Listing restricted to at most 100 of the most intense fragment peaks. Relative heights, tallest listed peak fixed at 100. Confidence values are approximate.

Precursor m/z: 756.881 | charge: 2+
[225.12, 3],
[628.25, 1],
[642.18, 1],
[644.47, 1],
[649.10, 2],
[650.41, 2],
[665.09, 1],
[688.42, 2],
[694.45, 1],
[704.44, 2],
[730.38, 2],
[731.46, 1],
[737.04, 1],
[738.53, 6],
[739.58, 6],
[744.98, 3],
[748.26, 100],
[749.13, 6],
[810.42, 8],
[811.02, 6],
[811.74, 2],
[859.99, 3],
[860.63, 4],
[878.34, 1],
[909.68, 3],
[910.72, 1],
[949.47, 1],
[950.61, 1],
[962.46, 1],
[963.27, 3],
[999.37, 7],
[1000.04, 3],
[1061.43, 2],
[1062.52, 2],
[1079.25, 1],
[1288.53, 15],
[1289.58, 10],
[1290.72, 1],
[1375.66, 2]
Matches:
- HSPELAIAMETWK - 99%
Measured neutral mass: 1511.747 Da
Stretches of unproven order: H1-S2, P3-K13
Interpreted peaks:
225.12 → b2
730.38 → b7-H2O
731.46 → b7-H2O M+1
860.63 → y7-H2O
1288.53 → y11
1289.58 → y11 M+1

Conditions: The study covers Bathymodiolus thermophilus and Bathymodiolus azoricus. The proteins were cleaved with trypsin. Low-resolution MS/MS; allow 0.5 m/z on fragment masses.